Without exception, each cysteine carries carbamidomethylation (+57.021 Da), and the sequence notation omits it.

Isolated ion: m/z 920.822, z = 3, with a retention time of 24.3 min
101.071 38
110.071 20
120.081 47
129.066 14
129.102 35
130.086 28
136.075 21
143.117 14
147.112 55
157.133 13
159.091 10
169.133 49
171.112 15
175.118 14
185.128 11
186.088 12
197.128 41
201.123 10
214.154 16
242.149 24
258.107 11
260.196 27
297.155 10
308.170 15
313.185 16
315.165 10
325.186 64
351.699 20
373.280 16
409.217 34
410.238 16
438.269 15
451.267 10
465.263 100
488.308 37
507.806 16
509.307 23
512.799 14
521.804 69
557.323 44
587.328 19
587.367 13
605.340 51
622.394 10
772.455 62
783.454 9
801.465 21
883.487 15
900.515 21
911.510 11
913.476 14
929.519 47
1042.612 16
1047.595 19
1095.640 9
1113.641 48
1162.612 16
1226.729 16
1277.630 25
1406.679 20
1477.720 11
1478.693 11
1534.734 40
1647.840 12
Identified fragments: {"147.112": "y1 +K", "260.196": "y2 +I", "373.280": "y3 +L", "488.308": "y4 +D", "587.367": "y5 +V", "772.455": "y7 +GQ", "900.515": "y8 +Q", "1047.595": "y9 +F", "1162.612": "y10 +D", "1277.630": "y11 +D", "1406.679": "y12 +E", "1477.720": "y13 +A", "1534.734": "y14 +G", "1647.840": "y15 +I", "171.112": "b2 +LG", "308.170": "b3 +H", "409.217": "b4 +T", "605.340": "b6 +PV", "351.699": "b7(2+) +P", "801.465": "b8 +V", "929.519": "b9 +Q", "465.263": "b9(2+)", "1042.612": "b10 +L", "521.804": "b10(2+)", "1113.641": "b11 +A", "557.323": "b11(2+)", "1226.729": "b12 +I", "129.102": "y1-H2O", "130.086": "y1-NH3", "883.487": "y8-NH3", "587.328": "b6-H2O", "783.454": "b8-H2O", "911.510": "b9-H2O", "512.799": "b10-H2O(2+)", "1095.640": "b11-H2O", "143.117": "a2", "129.066": "internal GA", "157.133": "internal LA-CO", "169.133": "internal PV-CO", "185.128": "internal LA", "186.088": "internal QG", "197.128": "internal PV", "214.154": "internal QL-CO", "242.149": "internal QL", "258.107": "internal GAE", "313.185": "internal QLA", "325.186": "internal PVQ", "438.269": "internal PVQL", "509.307": "internal PVQLA", "622.394": "internal PVQLAI", "101.071": "immonium Q", "110.071": "immonium H", "120.081": "immonium F"}
Peptide call: LGHTPVPVQLAIGAEDDFQGQVDLIK, probability 99%
Modified residues: none | Molecular formula: C124H198N32O39 | Intensity explained: 91% | Bond coverage: 22 of 25 | Precursor neutral mass: 2759.444 Da | Order taken from the database: L1-G2, P5-V6, G20-Q21

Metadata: Digestion: trypsin. Recorded with HCD fragmentation (instrument: Q Exactive HF).